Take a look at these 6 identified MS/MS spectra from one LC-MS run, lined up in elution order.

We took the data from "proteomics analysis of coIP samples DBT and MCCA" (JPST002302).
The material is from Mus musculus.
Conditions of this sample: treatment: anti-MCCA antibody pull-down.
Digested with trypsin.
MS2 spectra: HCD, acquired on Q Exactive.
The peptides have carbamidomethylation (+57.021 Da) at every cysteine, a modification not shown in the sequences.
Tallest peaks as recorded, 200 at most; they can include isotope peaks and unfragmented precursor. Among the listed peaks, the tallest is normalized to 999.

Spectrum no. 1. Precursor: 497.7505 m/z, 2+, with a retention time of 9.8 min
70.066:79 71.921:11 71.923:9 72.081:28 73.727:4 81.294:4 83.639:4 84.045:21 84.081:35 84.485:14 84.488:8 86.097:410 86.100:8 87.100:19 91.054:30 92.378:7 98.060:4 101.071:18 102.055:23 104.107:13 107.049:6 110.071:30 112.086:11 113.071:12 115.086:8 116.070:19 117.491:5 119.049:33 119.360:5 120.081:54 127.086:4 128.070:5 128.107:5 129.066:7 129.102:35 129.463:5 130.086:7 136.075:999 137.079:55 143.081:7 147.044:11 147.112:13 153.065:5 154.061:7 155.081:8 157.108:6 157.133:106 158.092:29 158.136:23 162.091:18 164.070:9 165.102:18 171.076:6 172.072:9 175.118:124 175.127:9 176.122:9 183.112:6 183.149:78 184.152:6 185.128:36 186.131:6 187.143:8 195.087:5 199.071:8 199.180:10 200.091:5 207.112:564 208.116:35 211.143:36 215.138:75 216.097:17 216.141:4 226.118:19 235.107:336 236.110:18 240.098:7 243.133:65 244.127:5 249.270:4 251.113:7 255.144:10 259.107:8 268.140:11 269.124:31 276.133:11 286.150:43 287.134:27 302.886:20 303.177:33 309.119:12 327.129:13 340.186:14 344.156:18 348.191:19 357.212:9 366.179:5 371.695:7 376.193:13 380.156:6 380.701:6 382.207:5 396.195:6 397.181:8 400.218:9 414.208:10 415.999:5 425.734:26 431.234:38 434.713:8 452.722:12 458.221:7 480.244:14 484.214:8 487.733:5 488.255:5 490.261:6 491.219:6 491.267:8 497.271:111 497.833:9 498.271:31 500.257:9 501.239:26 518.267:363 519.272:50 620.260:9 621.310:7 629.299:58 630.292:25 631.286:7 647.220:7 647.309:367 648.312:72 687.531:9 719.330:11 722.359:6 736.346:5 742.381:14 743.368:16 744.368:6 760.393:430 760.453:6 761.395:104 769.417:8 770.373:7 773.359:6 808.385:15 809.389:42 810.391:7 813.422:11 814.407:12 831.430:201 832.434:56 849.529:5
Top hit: YALQ[+0.9840]SQQR
Est. probability: 0.99
Also possible: none
Chemical formula: C42H67N13O15
Theoretical neutral mass: 993.4880 Da
Intensity explained: 77%
Protein: 3-ketoacyl-CoA thiolase, mitochondrial (Acaa2, Q8BWT1)
Species: Mus musculus
Labelled peaks:
* 84.045 = imm. Q-NH3
* 86.097 = imm. L/I
* 87.100 = imm. L/I isotope
* 101.071 = imm. Q
* 112.086 = imm. R-NH3
* 136.075 = imm. Y
* 137.079 = imm. Y isotope
* 157.108 = y1-H2O
* 157.133 = AL-CO internal
* 158.092 = y1-NH3
* 158.136 = AL-CO internal isotope
* 175.118 = y1
* 176.122 = y1 isotope
* 185.128 = AL internal
* 186.131 = AL internal isotope
* 207.112 = a2
* 208.116 = a2 isotope
* 215.138 = LQ[+0.9840]-CO internal
* 216.097 = SQ internal
* 216.141 = LQ[+0.9840]-CO internal isotope
* 235.107 = b2
* 236.110 = b2 isotope
* 243.133 = LQ[+0.9840] internal
* 286.150 = y2-NH3
* 303.177 = y2
* 344.156 = SQQ internal
* 348.191 = b3
* 371.695 = y6-H2O++
* 380.701 = y6++
* 414.208 = y3-NH3
* 431.234 = y3
* 458.221 = LQ[+0.9840]SQ internal
* 500.257 = y4-H2O
* 501.239 = y4-NH3
* 518.267 = y4
* 519.272 = y4 isotope
* 629.299 = y5-H2O
* 647.309 = y5
* 648.312 = y5 isotope
* 742.381 = y6-H2O
* 743.368 = y6-NH3
* 744.368 = y6-NH3 isotope
* 760.393 = y6
* 761.395 = y6 isotope
* 813.422 = y7-H2O
* 814.407 = y7-NH3
* 831.430 = y7
* 832.434 = y7 isotope

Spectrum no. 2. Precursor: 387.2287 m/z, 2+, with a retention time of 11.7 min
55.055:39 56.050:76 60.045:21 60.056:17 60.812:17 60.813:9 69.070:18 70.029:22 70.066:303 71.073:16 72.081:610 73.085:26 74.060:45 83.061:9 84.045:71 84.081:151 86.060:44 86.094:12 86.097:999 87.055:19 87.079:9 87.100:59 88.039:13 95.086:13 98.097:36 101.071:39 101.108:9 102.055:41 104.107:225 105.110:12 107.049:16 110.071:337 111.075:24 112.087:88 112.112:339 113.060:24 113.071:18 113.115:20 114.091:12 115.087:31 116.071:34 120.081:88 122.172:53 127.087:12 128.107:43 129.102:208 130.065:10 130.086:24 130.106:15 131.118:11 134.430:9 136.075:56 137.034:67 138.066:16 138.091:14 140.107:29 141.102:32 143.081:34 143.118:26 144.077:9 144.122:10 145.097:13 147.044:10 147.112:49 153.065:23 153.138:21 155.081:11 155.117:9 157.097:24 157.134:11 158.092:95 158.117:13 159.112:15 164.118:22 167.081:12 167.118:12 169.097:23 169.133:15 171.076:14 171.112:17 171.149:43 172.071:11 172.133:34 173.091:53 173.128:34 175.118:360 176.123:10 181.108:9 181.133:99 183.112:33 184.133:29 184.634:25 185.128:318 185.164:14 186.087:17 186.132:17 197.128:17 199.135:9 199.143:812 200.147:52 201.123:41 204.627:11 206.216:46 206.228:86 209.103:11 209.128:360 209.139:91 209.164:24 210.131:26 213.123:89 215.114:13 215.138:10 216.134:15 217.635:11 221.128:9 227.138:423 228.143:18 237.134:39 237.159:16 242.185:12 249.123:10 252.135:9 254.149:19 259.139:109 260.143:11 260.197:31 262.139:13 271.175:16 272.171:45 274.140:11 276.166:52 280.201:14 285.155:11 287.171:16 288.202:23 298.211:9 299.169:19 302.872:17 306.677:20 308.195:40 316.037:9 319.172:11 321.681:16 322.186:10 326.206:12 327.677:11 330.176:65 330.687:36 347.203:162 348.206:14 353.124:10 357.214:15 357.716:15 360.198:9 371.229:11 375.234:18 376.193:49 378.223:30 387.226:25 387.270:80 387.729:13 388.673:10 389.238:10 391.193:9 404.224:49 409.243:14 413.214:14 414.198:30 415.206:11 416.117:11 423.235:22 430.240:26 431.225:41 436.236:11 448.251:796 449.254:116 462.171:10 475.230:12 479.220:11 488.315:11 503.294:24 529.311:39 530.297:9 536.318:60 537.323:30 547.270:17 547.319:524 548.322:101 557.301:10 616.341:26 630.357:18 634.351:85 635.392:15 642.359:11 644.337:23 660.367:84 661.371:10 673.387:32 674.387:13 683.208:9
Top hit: [+26.0157]-LSVTATR
Est. probability: 0.85
Also possible: none
Theoretical neutral mass: 772.4443 Da
Intensity explained: 58%
Labelled peaks:
* 60.045 = imm. S
* 72.081 = imm. V
* 73.085 = imm. V isotope
* 74.060 = imm. T
* 86.097 = imm. L/I
* 87.100 = imm. L/I isotope
* 112.087 = imm. R-NH3
* 112.112 = a1
* 113.115 = a1 isotope
* 140.107 = b1
* 145.097 = TA-CO internal
* 155.081 = TA-H2O internal
* 158.092 = y1-NH3
* 173.091 = TA internal
* 173.128 = VT-CO internal
* 175.118 = y1
* 176.123 = y1 isotope
* 183.112 = VT-H2O internal
* 199.143 = a2
* 200.147 = a2 isotope
* 201.123 = VT internal
* 209.128 = b2-H2O
* 210.131 = b2-H2O isotope
* 227.138 = b2
* 228.143 = b2 isotope
* 259.139 = y2-NH3
* 260.143 = y2-NH3 isotope
* 274.140 = TAT internal
* 276.166 = y2
* 298.211 = a3
* 308.195 = b3-H2O
* 326.206 = b3
* 330.176 = y3-NH3
* 347.203 = y3
* 348.206 = y3 isotope
* 378.223 = parent-H2O++
* 387.226 = parent++
* 387.729 = parent++ isotope
* 409.243 = b4-H2O
* 430.240 = y4-H2O
* 431.225 = y4-NH3
* 448.251 = y4
* 449.254 = y4 isotope
* 529.311 = y5-H2O
* 530.297 = y5-NH3
* 547.319 = y5
* 548.322 = y5 isotope
* 616.341 = y6-H2O
* 634.351 = y6

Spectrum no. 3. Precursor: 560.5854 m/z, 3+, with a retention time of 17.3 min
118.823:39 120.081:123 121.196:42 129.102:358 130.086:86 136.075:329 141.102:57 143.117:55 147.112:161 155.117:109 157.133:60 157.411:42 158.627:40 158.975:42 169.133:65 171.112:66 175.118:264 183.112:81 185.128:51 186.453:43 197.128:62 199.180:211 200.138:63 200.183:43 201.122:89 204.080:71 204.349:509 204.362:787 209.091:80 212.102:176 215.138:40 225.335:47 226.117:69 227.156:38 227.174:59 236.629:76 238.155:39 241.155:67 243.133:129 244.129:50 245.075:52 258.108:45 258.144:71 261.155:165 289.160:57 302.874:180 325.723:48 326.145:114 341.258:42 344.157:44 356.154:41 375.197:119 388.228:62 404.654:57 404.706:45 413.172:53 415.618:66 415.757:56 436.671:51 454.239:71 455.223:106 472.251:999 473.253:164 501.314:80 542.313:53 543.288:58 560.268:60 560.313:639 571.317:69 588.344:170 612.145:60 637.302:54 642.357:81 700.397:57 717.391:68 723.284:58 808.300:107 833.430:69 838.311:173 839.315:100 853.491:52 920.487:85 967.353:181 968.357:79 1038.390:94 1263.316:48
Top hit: LIASVADDEAAVPNNK, carrying an iron(III) ion in place of three protons (+52.911 Da) at an undetermined site
Est. probability: 0.90
Also possible: none
Protein: L-lactate dehydrogenase B chain (Ldhb, P16125)
Species: Mus musculus
Labelled peaks:
* 129.102 = y1-H2O
* 130.086 = y1-NH3
* 147.112 = y1
* 199.180 = a2
* 200.183 = a2 isotope
* 227.174 = b2
* 236.629 = y4++
* 244.129 = y2-NH3
* 258.144 = ASV internal
* 261.155 = y2
* 326.145 = PNN internal
* 375.197 = y3
* 454.239 = y4-H2O
* 455.223 = y4-NH3
* 472.251 = y4
* 473.253 = y4 isotope
* 571.317 = y5
* 642.357 = y6
* 723.284 = b7
* 838.311 = b8
* 839.315 = b8 isotope
* 967.353 = b9
* 968.357 = b9 isotope
* 1038.390 = b10

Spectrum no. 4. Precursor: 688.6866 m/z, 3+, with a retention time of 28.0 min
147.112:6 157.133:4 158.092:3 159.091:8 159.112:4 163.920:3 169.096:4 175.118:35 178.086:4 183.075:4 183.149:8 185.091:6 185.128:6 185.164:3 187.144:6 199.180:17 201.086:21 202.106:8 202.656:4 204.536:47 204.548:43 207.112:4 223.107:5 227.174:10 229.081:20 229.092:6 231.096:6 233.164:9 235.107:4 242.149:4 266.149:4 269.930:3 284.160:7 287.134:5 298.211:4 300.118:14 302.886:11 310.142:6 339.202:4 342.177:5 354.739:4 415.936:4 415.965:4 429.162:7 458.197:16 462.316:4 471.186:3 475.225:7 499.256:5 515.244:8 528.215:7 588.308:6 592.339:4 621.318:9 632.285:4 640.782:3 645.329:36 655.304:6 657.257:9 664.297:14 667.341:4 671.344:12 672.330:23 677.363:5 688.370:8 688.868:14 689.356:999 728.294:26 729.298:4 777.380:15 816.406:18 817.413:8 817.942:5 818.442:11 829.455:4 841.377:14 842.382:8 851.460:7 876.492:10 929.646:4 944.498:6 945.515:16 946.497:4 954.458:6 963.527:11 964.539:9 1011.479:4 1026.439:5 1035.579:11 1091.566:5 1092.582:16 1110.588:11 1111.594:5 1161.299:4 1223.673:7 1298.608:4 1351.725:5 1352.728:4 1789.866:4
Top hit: LLVEHQGVSFLLAEM[+15.9949]AM[+31.9898]K
Est. probability: 0.90
Also possible: none
Chemical formula: C91H150N22O28S2
Theoretical neutral mass: 2063.0431 Da
Intensity explained: 13%
Protein: Medium-chain specific acyl-CoA dehydrogenase, mitochondrial (Acadm, P45952)
Species: Mus musculus
Labelled peaks:
* 147.112 = y1
* 199.180 = a2
* 227.174 = b2
* 298.211 = LLA internal
* 310.142 = y2
* 528.215 = y4
* 592.339 = b5
* 657.257 = y5
* 664.297 = y6-CH4SO
* 728.294 = y6
* 729.298 = y6 isotope
* 777.380 = y7-CH4SO
* 841.377 = y7
* 842.382 = y7 isotope
* 876.492 = b8
* 945.515 = b9-H2O
* 946.497 = b9-NH3
* 954.458 = y8
* 963.527 = b9
* 964.539 = b9 isotope
* 1092.582 = b10-H2O
* 1110.588 = b10
* 1111.594 = b10 isotope
* 1223.673 = b11

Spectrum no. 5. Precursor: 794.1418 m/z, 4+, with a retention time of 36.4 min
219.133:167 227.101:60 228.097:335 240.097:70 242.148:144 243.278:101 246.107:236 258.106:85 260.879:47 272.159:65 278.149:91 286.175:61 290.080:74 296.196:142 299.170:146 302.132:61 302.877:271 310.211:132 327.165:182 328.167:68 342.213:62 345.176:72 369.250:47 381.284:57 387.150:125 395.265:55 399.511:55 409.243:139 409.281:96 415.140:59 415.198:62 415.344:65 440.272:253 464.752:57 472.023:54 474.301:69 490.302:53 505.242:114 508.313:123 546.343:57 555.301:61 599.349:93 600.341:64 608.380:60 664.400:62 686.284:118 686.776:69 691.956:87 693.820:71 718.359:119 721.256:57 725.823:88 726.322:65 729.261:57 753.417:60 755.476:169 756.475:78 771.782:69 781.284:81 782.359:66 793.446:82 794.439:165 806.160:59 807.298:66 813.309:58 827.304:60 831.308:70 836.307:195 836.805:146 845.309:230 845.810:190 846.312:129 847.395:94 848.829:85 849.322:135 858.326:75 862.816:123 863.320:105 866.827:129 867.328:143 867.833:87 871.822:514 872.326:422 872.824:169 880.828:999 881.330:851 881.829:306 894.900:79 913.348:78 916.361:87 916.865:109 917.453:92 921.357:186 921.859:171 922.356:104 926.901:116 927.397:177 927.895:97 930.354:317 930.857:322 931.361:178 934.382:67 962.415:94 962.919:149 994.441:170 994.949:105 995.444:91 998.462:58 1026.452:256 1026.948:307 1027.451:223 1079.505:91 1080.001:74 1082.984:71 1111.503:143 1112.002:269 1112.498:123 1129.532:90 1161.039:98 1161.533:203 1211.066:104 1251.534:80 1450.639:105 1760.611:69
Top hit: SGTVPTPLVVGLGAACELAQQEM[+15.9949]EYDHKR at M+1
Est. probability: 0.99
Also possible: none
Chemical formula: C135H218N38O46S2
Theoretical neutral mass: 3171.5329 Da
Intensity explained: 35%
Protein: Cysteine desulfurase (Nfs1, Q9Z1J3)
Species: Mus musculus
Labelled peaks:
* 228.097 = b3-H2O
* 242.148 = LGA internal
* 246.107 = b3
* 278.149 = y4++
* 299.170 = GLGA internal
* 310.211 = PLV internal
* 327.165 = b4-H2O
* 328.167 = b4-H2O isotope
* 345.176 = b4
* 369.250 = LVVG internal
* 409.243 = PTPL internal
* 409.281 = PLVV internal
* 415.198 = y6-H2O++
* 440.272 = y3
* 508.313 = PTPLV internal
* 555.301 = y4
* 693.820 = y11-CH4SO++
* 718.359 = y5
* 725.823 = y11++
* 726.322 = y11++ isotope
* 753.417 = b8
* 782.359 = y12++
* 847.395 = y6
* 894.900 = y14-CH4SO++
* 926.901 = y14++
* 927.397 = y14++ isotope
* 927.895 = y14++ 2nd isotope
* 962.415 = y15++
* 962.919 = y15++ isotope
* 994.441 = y7
* 995.444 = y7 isotope
* 1026.452 = y17++
* 1026.948 = y17++ isotope
* 1027.451 = y17++ 2nd isotope
* 1079.505 = y19-CH4SO++
* 1080.001 = y19-CH4SO++ isotope
* 1082.984 = y18++
* 1111.503 = y19++
* 1112.002 = y19++ isotope
* 1112.498 = y19++ 2nd isotope
* 1161.039 = y20++
* 1161.533 = y20++ isotope
* 1251.534 = y9
* 1450.639 = y11

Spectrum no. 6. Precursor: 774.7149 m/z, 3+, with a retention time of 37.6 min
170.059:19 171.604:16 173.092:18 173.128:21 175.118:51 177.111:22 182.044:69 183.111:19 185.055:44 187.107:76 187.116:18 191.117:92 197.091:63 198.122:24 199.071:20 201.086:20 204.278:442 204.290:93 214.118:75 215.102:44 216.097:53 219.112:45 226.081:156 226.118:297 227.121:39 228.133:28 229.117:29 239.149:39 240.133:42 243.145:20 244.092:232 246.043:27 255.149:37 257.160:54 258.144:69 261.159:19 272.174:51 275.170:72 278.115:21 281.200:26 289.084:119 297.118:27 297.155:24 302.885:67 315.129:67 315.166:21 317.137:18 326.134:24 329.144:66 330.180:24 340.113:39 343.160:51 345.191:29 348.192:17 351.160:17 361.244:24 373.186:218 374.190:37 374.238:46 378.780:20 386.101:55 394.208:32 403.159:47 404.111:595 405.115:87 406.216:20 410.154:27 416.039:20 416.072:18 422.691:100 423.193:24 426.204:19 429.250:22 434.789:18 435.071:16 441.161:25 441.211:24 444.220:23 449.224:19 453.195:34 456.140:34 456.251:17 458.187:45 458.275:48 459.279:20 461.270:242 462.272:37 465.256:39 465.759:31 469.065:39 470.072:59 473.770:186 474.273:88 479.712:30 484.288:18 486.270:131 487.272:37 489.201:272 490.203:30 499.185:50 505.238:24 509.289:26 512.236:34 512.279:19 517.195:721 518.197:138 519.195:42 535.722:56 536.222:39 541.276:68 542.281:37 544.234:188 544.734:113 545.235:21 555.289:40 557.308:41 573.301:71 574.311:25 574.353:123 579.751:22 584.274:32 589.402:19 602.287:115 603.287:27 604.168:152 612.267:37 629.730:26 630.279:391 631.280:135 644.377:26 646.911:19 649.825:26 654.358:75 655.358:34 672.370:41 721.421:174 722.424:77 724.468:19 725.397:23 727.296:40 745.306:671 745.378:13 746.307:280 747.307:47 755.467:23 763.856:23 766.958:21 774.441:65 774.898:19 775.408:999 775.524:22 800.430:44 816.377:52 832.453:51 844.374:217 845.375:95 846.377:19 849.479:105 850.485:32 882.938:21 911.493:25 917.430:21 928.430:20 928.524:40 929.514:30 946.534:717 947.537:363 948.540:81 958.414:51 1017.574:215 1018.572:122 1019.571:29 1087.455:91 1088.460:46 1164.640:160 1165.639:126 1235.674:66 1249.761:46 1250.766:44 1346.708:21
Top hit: [+42.0106]-DMDLIDVNEAFAPQFLSVQK
Est. probability: 0.85
Also possible: none
Chemical formula: C104H160N24O34S
Theoretical neutral mass: 2321.1249 Da
Intensity explained: 68%
Protein: 3-ketoacyl-CoA thiolase, mitochondrial (Acaa2, Q8BWT1)
Species: Mus musculus
Labelled peaks:
* 173.092 = EA-CO internal
* 187.107 = SV internal
* 191.117 = AF-CO internal
* 198.122 = PQ-CO internal
* 201.086 = EA internal
* 214.118 = VN internal
* 215.102 = DV internal
* 216.097 = NE-CO internal
* 219.112 = AF internal
* 226.081 = NE-H2O internal
* 226.118 = PQ internal
* 227.121 = PQ internal isotope
* 228.133 = VQ internal
* 229.117 = DL internal
* 244.092 = NE internal
* 257.160 = y2-H2O
* 258.144 = y2-NH3
* 261.159 = FL internal
* 275.170 = y2
* 289.084 = b2
* 297.118 = NEA-H2O internal
* 297.155 = APQ internal
* 315.129 = NEA internal
* 315.166 = SVQ internal
* 329.144 = DVN internal
* 330.180 = FLS-H2O internal
* 343.160 = VNE internal
* 348.192 = FLS internal
* 373.186 = PQF internal
* 374.190 = PQF internal isotope
* 374.238 = y3
* 386.101 = b3-H2O
* 404.111 = b3
* 405.115 = b3 isotope
* 444.220 = FAPQ internal
* 458.187 = DVNE internal
* 461.270 = y4
* 462.272 = y4 isotope
* 465.256 = y8-NH3++
* 465.759 = y8-NH3++ isotope
* 473.770 = y8++
* 474.273 = y8++ isotope
* 486.270 = PQFL internal
* 487.272 = PQFL internal isotope
* 489.201 = a4
* 490.203 = a4 isotope
* 499.185 = b4-H2O
* 509.289 = y9++
* 517.195 = b4
* 518.197 = b4 isotope
* 573.301 = PQFLS internal
* 574.353 = y5
* 602.287 = a5
* 603.287 = a5 isotope
* 612.267 = b5-H2O
* 630.279 = b5
* 631.280 = b5 isotope
* 672.370 = PQFLSV internal
* 721.421 = y6
* 722.424 = y6 isotope
* 727.296 = b6-H2O
* 745.306 = b6
* 746.307 = b6 isotope
* 747.307 = b6 2nd isotope
* 816.377 = a7
* 832.453 = y7-NH3
* 844.374 = b7
* 845.375 = b7 isotope
* 846.377 = b7 2nd isotope
* 849.479 = y7
* 850.485 = y7 isotope
* 928.524 = y8-H2O
* 929.514 = y8-NH3
* 946.534 = y8
* 947.537 = y8 isotope
* 948.540 = y8 2nd isotope
* 958.414 = b8
* 1017.574 = y9
* 1018.572 = y9 isotope
* 1019.571 = y9 2nd isotope
* 1087.455 = b9
* 1088.460 = b9 isotope
* 1164.640 = y10
* 1165.639 = y10 isotope
* 1235.674 = y11
* 1346.708 = y12-H2O